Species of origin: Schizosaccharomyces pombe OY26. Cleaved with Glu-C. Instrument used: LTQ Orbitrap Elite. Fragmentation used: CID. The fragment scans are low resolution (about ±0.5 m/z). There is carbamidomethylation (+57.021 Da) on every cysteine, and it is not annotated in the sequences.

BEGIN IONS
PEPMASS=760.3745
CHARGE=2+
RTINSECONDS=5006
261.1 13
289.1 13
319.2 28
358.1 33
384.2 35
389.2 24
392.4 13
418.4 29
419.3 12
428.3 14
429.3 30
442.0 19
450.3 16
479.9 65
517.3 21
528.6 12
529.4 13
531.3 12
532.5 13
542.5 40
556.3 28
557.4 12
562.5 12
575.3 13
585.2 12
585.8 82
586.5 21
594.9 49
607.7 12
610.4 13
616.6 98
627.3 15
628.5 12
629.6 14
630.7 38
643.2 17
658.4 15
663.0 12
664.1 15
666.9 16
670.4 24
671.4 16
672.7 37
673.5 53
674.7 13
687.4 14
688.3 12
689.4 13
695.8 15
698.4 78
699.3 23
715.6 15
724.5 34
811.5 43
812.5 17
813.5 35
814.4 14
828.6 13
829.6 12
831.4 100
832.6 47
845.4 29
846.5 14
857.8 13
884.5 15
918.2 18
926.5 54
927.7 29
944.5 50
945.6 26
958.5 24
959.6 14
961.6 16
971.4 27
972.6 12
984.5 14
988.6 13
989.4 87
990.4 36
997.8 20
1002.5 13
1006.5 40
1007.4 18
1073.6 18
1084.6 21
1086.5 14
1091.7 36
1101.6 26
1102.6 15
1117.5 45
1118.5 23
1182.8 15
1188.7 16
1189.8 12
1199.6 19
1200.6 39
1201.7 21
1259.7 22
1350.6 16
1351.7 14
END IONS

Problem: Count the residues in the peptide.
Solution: 14 residues.

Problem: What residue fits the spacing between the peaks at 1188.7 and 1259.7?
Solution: Observed difference: 71.0. Matching residue: alanine (A). Residue mass: 71.0.

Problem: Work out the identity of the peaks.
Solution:
261.1,y2 or a2
289.1,b2
358.1,b3-H2O
479.9,y9²⁺
531.3,y5
594.9,b11²⁺
616.6,y12²⁺
689.4,y7
831.4,b7
832.6,b7 M+1
845.4,y8
846.5,y8 M+1
918.2,b8
958.5,y9
959.6,y9 M+1
971.4,b9-H2O
972.6,b9-H2O M+1
989.4,b9
990.4,b9 M+1
1073.6,y10
1117.5,b10
1118.5,b10 M+1
1188.7,b11
1189.8,b11 M+1
1259.7,b12

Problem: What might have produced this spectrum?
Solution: (+42.01)-MDSADIRSAKAALE
Confidence: 99%

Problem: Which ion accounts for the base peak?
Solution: That's b7 at m/z 831.4, in other words the first 7 residues (MDSADIR), charge 1+.

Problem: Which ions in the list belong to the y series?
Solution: y5, y7, y8, y9, y10 and y12.

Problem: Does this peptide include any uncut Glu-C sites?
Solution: No.

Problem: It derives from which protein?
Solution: Transcription elongation factor S-II (tfs1, P49373), residues 1 to 14.